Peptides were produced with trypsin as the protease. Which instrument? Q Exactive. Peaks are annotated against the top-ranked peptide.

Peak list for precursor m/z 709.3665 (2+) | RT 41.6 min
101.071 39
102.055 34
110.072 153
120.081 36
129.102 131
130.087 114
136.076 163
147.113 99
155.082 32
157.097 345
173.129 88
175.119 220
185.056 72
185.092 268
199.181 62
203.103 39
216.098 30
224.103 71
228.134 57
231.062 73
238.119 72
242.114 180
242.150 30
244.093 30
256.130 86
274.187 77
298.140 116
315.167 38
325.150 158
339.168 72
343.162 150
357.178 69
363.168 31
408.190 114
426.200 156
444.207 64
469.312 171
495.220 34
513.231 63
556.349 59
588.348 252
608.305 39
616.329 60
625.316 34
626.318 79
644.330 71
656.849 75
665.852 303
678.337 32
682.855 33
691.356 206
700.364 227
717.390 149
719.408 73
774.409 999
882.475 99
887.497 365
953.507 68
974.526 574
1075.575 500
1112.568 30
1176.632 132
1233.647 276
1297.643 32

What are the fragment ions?
175.12 y1
274.19 y2
588.35 y6
717.39 y7
774.41 y8
887.50 y9
974.53 y10
1075.58 y11
1176.63 y12
1233.65 y13
665.85 y14^2
185.09 b2
242.11 b3
343.16 b4
444.21 b5
644.33 b7
656.85 y14-18^2
224.10 b3-18
325.15 b4-18
426.20 b5-18
513.23 b6-18
626.32 b7-18
157.10 a2
315.17 a4
616.33 a7
700.36 p-18^2
155.08 PG internal
203.10 TT internal
216.10 GSA internal
238.12 PGT-18 internal
244.09 GEG internal
256.13 PGT internal
357.18 PGTT internal
102.06 imm E

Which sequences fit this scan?
* SPGTTSLGEGSAVVR | near certain

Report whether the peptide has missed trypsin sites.
Zero missed sites.

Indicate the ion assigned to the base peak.
m/z: 774.409 | Ion: y8 | Description: the last 8 residues (GEGSAVVR), charge 1+